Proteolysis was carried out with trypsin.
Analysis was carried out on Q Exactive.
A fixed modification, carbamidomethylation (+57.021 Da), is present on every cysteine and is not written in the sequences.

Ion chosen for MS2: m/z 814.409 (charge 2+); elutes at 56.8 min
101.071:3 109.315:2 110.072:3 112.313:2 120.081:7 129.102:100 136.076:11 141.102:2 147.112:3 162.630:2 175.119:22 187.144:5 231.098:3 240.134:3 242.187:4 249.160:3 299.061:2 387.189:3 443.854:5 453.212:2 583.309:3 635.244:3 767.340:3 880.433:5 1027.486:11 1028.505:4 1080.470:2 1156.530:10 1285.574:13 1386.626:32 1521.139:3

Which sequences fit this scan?
* LKTEEFLQWYDR - 99%

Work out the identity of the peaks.
101.071 -> imm Q | 120.081 -> imm F | 136.076 -> imm Y | 175.119 -> y1 | 231.098 -> internal TE | 242.187 -> b2 | 453.212 -> y3 | 583.309 -> b5-H2O | 767.340 -> y5 | 880.433 -> y6 | 1027.486 -> y7 | 1156.530 -> y8 | 1285.574 -> y9 | 1386.626 -> y10